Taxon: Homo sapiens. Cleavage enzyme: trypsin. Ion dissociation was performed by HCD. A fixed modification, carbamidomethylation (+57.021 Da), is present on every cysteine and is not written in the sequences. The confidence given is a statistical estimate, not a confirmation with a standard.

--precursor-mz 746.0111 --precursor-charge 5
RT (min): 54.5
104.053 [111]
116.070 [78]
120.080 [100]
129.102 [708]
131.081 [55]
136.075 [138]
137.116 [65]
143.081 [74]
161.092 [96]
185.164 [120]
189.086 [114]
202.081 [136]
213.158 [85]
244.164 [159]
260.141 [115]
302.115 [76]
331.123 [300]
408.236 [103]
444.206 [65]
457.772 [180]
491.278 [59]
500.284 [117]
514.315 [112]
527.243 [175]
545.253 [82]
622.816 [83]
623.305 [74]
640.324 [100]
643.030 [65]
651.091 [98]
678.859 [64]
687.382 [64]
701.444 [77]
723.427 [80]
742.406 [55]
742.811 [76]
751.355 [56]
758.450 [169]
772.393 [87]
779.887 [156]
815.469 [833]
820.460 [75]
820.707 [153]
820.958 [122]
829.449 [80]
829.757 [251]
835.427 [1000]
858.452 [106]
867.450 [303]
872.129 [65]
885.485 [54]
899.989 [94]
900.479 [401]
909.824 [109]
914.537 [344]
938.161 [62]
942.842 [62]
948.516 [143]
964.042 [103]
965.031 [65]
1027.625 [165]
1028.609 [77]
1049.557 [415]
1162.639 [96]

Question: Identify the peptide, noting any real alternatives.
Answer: STMKPVQKVLEDSDLKKSDIDEIVLVGGSTRIPK, high

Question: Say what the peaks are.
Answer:
- y2, 244.164
- y7, 758.450
- y8, 815.469
- y8++, 408.236
- y9, 914.537
- y9++, 457.772
- y10, 1027.625
- y10++, 514.315
- y17++, 899.989
- y18++, 964.042
- y18+++, 643.030
- y20+++, 723.427
- y24+++, 872.129
- y25+++, 909.824
- y26+++, 942.842
- b2, 189.086
- b7, 772.393
- b9++, 500.284
- b12++, 678.859
- b14++, 779.887
- b16++, 900.479
- b22+++, 829.757
- b23+++, 867.450
- b25+++, 938.161
- y1-H2O, 129.102
- b3-H2O, 302.115
- b9-H2O++, 491.278
- a2, 161.092
- precursor-H2O^5, 742.406
- internal-VL-CO, 185.164
- internal-VL, 213.158
- internal-MK, 260.141
- imm M, 104.053
Likely interfering peptide: SNEITIPVTFESR [z=2] - b2 202.081, b3 331.123, b4 444.206, b5 545.253, y7 835.427, y8 948.516, y9 1049.557, y10 1162.639